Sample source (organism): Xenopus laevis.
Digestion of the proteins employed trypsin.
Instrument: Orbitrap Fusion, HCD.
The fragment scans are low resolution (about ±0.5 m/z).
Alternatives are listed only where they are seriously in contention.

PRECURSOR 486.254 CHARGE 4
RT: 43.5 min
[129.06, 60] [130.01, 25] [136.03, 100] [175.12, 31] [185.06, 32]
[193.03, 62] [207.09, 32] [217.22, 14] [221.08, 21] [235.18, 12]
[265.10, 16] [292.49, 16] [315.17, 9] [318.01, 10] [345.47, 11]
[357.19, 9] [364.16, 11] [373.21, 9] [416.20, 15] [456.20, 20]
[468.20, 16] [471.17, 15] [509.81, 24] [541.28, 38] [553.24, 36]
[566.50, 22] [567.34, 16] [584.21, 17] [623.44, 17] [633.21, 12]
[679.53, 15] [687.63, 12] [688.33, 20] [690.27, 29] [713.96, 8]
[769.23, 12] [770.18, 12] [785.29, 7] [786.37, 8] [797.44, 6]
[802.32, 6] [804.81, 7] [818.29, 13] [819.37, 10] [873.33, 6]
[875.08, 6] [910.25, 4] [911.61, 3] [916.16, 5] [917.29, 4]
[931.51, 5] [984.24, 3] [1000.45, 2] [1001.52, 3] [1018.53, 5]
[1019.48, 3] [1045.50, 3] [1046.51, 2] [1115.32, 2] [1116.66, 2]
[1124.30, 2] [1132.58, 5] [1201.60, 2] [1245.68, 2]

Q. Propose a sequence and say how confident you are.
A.
- GYIAYELNSLQHHQLR [99%]

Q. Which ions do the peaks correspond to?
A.
175.12  y1+
416.20  y3+
553.24  y4+
690.27  y5+
818.29  y6+
931.51  y7+
1018.53  y8+
1132.58  y9+
1245.68  y10+
623.44  y10++
688.33  y11++
769.23  y12++
804.81  y13++
221.08  b2+
1000.45  y8-H2O+
1001.52  y8-NH3+
193.03  a2+
509.81  y8++ or b13+++
136.03  immonium Y
1019.48  y8+ M+1

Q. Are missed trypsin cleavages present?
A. Missed cleavages: none.

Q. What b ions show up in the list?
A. b2.

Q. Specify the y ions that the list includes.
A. y1, y3, y4, y5, y6, y7, y8, y9, y10, y11, y12 and y13.